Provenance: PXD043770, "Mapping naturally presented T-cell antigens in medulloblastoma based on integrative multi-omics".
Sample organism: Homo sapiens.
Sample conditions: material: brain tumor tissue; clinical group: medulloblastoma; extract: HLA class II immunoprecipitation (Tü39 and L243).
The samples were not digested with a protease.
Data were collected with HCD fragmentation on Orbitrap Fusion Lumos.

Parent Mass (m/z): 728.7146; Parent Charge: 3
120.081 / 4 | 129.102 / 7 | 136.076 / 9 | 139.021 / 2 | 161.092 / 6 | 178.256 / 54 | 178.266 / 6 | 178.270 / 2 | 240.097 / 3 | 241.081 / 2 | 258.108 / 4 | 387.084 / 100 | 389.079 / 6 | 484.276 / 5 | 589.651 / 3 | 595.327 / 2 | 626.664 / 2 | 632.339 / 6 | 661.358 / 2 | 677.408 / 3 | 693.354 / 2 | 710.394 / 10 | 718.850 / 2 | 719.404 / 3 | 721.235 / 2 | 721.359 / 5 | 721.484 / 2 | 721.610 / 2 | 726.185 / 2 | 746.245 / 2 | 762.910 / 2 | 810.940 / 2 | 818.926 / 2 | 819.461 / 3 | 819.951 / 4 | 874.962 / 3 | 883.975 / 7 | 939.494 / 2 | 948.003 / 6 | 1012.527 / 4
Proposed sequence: KAVIQHFQEKVESLEQEAA
Confidence: 90%
Alternative assignments: nothing close
Modifications: none
Chemical formula: C96H154N26O32
Theoretical neutral mass: 2183.1222 Da
Precursor mass error: -0.1 ppm
Intensity explained: 18%
Cleavages seen: 6 of 18
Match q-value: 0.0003
Protein's organism: Homo sapiens
What each peak is: y2 at 161.09, b6 at 677.41, b13²⁺ at 762.91, b14²⁺ at 819.46, b15²⁺ at 883.98, b16²⁺ at 948.00, b17²⁺ at 1012.53, b12-H2O²⁺ at 710.39, b14-NH3²⁺ at 810.94, b15-H2O²⁺ at 874.96, b16-NH3²⁺ at 939.49, imm(F) at 120.08